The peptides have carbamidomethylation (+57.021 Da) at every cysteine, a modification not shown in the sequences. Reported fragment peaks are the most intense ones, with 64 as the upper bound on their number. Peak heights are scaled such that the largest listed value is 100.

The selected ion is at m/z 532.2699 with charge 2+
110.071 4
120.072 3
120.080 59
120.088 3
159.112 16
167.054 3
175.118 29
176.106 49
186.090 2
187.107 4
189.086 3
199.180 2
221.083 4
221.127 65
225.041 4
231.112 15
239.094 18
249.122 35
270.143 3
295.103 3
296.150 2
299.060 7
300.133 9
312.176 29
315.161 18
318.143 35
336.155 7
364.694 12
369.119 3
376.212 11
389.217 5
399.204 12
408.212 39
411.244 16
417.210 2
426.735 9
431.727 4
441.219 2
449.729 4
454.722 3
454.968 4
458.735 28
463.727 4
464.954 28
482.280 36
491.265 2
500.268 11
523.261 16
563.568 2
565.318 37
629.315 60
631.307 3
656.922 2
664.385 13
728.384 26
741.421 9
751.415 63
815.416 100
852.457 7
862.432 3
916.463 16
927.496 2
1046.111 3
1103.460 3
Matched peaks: 175.118 = y1, 312.176 = y2, 411.244 = y3, 482.280 = y4, 629.315 = y5, 315.161 = y5(2+), 728.384 = y6, 364.694 = y6(2+), 815.416 = y7, 408.212 = y7(2+), 916.463 = y8, 458.735 = y8(2+), 249.122 = b2, 336.155 = b3, 565.318 = y5-CH4SO, 664.385 = y6-CH4SO, 751.415 = y7-CH4SO, 376.212 = y7-CH4SO(2+), 399.204 = y7-H2O(2+), 426.735 = y8-CH4SO(2+), 449.729 = y8-H2O(2+), 231.112 = b2-H2O, 318.143 = b3-H2O, 417.210 = b4-H2O, 221.127 = a2, 500.268 = parent-CH4SO(2+), 523.261 = parent-H2O(2+), 159.112 = internal-SV-CO, 187.107 = internal-SV, 189.086 = internal-TS, 110.071 = imm H, 120.080 = imm F
Proposed sequence: FTSVM(+15.99)AVHR, probability 99%
PTMs: oxidation on M5
Calculated monoisotopic mass: 1062.5280 Da
Share of listed intensity explained: 80%
Species: Homo sapiens
Neutral mass: 1062.525 Da

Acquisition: Origin (species): Homo sapiens. Acquired with HCD fragmentation.